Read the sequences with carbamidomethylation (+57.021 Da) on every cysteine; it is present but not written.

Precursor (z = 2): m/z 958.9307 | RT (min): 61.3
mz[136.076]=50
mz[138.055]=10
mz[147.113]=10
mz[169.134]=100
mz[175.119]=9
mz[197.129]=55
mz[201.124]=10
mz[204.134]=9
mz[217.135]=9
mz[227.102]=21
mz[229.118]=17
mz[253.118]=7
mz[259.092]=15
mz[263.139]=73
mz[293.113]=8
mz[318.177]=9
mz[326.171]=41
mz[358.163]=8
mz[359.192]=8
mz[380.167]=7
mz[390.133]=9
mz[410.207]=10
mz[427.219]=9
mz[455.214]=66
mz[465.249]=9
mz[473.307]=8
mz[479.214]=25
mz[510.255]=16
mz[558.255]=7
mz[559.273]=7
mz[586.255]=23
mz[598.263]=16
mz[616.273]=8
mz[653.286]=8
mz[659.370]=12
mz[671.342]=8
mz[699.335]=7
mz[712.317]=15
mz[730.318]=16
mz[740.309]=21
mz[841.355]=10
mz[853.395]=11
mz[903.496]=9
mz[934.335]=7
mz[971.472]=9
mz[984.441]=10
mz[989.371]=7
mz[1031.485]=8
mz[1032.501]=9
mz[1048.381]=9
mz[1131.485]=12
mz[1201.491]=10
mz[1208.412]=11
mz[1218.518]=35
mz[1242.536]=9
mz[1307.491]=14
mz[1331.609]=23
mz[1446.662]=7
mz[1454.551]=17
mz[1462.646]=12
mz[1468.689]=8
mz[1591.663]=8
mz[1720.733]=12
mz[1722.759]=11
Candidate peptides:
1) PVEEMLSCLQNHPEYA, probability 99%
Mods: only the fixed ones; Elemental formula: C82H125N21O28S2; Mass error: +1.3 ppm; Matched intensity: 61%; Bonds covered: 10 of 15; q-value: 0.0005; Precursor neutral mass: 1915.847 Da; Stretches of unproven order: P1-V2, C8-Q10, P13-E14, Y15-A16
Marked peaks: 253.12 = y2 | 479.21 = y4 | 616.27 = y5 | 730.32 = y6 | 1131.49 = y9 | 1218.52 = y10 | 1331.61 = y11 | 1462.65 = y12 | 1720.73 = y14 | 197.13 = b2 | 326.17 = b3 | 455.21 = b4 | 586.26 = b5 | 699.34 = b6 | 598.26 = y5-H2O | 841.36 = y7-NH3 | 1201.49 = y10-NH3 | 169.13 = a2 | 427.22 = a4 | 671.34 = a6 | 201.12 = internal LS | 227.10 = internal PE | 229.12 = internal VE | 259.09 = internal EE | 293.11 = internal EY | 358.16 = internal VEE | 380.17 = internal QNH | 390.13 = internal EEM | 136.08 = imm(Y)

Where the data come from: The sample comes from Ovis aries. Washed sperm lysed in urea buffer, acetone-precipitated, reduced with DTT, alkylated with iodoacetamide, trypsin digested, C18 desalted; nano-UHPLC C18 with 170 min gradient, Q Exactive Plus, positive-mode DDA top-20 HCD, technical duplicates. Experimental condition: strain: hair sheep. Proteins were proteolysed with trypsin. The instrument in this experiment was Q Exactive Plus.